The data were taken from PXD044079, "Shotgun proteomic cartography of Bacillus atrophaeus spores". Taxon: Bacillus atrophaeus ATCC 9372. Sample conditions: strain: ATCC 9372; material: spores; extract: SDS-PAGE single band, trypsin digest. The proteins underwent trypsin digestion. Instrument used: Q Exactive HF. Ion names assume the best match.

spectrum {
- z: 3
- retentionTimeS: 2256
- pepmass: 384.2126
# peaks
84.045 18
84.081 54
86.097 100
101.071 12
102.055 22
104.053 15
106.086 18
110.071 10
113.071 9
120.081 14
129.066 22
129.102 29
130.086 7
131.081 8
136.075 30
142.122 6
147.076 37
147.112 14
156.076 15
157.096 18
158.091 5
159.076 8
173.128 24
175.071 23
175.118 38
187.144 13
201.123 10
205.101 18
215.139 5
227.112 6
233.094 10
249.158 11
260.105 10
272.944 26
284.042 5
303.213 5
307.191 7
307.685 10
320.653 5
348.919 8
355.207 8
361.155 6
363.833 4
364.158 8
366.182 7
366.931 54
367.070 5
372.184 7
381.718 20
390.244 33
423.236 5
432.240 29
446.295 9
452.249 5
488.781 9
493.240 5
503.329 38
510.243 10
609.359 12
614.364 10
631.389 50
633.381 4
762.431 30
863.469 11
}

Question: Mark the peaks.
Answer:
- 175.118: y1
- 303.213: y2
- 390.244: y3
- 503.329: y4
- 631.389: y5
- 762.431: y6
- 381.718: y6^2+
- 863.469: y7
- 432.240: y7^2+
- 488.781: y8^2+
- 175.071: b2
- 158.091: y1-NH3
- 614.364: y5-NH3
- 307.191: y5-H2O^2+
- 307.685: y5-NH3^2+
- 423.236: y7-H2O^2+
- 147.076: a2
- 173.128: int. SL-CO
- 187.144: int. LT-CO
- 201.123: int. SL
- 205.101: int. TM-CO
- 215.139: int. LT
- 233.094: int. TM
- 260.105: int. MQ
- 361.155: int. TMQ
- 84.045: immonium Q-NH3
- 84.081: immonium K-NH3
- 86.097: immonium L/I
- 101.071: immonium Q
- 104.053: immonium M

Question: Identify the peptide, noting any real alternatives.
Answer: SSLTMQISKR
How sure: confident

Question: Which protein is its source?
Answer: Aldehyde dehydrogenase (BATR1942_08325, A0ABM5LXD2), residues 2 to 11.

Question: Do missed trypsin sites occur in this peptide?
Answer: The enzyme failed to cut after K9, giving a count of 1.